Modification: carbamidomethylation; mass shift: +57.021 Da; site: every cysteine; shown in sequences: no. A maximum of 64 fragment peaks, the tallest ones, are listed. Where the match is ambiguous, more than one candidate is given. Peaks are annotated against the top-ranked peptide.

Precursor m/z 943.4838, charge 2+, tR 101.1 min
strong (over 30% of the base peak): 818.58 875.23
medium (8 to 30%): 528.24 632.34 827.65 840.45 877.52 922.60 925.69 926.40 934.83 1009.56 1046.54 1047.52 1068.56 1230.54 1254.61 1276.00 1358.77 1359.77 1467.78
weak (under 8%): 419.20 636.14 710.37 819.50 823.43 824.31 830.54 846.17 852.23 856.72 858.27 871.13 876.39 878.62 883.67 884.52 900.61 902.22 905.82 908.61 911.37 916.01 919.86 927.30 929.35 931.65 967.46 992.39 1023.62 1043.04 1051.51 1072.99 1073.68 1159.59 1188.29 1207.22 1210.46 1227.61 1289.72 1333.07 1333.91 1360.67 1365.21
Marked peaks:
- y4, 419.20
- y6 +NV, 632.34
- y7 +W, 818.58
- y8 +I, 931.65
- y9 +D, 1046.54
- y10 +I, 1159.59
- y11 +A, 1230.54
- b8, 840.45
- b10 +DI, 1068.56
- b11 +W, 1254.61
- b13 +NV, 1467.78
- b7-NH3, 710.37
- b8-NH3, 823.43
- b10-NH3, 1051.51
- y7 13C, 819.50
- b8-NH3 13C, 824.31
- y9 13C, 1047.52
Rank 1: GILENEAIDIWNVTNGK (99%)
Modified residues: none; Molecular formula: C83H132N22O28; Calculated monoisotopic mass: 1884.9581 Da; Precursor mass error: -2.7 ppm; Backbone bonds with an ion: 7 of 16; From protein: Aspartate 1-decarboxylase (panD, P0A792); Protein positions: 37-53; Cleavage: one end was not made by the enzyme; Order not fixed by the main ion series: G1-E6, N12-V13, T14-K17

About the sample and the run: The sample under study is from Escherichia coli. Recorded for this sample: method: C18 nanoLC, Orbitrap Fusion Lumos, positive mode, DDA CID. Proteins were proteolysed with trypsin. Fragmentation method: CID. Fragment tolerance: 0.5 m/z.